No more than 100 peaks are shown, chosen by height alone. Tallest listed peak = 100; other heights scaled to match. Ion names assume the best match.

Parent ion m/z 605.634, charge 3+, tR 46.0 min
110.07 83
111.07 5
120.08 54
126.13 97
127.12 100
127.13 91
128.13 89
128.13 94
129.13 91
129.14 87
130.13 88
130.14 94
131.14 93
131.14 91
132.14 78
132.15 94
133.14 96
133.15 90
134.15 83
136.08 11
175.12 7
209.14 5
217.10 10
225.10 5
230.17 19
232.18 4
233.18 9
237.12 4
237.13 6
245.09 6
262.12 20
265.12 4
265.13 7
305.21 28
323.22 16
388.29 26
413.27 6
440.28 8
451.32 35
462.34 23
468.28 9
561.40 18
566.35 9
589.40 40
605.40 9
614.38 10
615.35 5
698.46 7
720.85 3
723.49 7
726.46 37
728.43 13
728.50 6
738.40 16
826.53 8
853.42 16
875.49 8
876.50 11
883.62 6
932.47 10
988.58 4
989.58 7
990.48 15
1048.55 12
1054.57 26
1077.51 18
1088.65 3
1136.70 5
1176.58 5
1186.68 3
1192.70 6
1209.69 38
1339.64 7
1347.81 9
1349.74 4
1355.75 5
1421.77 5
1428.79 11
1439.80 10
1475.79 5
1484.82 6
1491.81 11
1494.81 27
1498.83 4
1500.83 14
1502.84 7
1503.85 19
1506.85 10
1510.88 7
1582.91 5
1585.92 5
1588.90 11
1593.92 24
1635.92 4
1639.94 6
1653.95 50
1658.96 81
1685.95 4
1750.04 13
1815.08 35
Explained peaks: 451.32 y1, 566.35 y2, 853.42 y5, 990.48 y6, 1176.58 y8, 1339.64 y9, 720.85 y10++, 262.12 b2, 245.09 b2-NH3, 110.07 Imm-H, 120.08 Imm-F, 136.08 Imm-Y, 305.21 whole tag, 126.13 reporter, 127.12 reporter, 127.13 reporter, 128.13 reporter, 128.13 reporter, 129.13 reporter, 129.14 reporter, 130.13 reporter, 130.14 reporter, 131.14 reporter, 131.14 reporter, 132.14 reporter, 132.15 reporter, 133.14 reporter, 133.15 reporter, 134.15 reporter, 111.07 Imm-H 13C
Call: FNLTYVSHDGDDK(+304.21) 0.99
Mods: a TMTpro tag on K13 | Explained intensity: 66% | Bond coverage: 8 of 12 | Residues the ladder does not order: F1-N2, V6-S7, D9-D11

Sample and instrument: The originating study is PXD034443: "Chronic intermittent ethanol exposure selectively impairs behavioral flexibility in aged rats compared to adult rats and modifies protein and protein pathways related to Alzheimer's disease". Sample source (organism): Rattus norvegicus. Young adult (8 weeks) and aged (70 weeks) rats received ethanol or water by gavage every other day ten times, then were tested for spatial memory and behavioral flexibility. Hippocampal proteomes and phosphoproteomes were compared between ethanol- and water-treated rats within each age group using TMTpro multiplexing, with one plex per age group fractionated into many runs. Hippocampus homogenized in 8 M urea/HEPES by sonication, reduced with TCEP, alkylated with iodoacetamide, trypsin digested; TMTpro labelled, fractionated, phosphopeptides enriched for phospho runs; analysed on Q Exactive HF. Sample conditions: material: hippocampus; time: young adult (8 weeks old at start); tmt mix: ethanol gavage and water gavage rats; fraction: 17. Proteolysis: trypsin. Acquired on Q Exactive HF.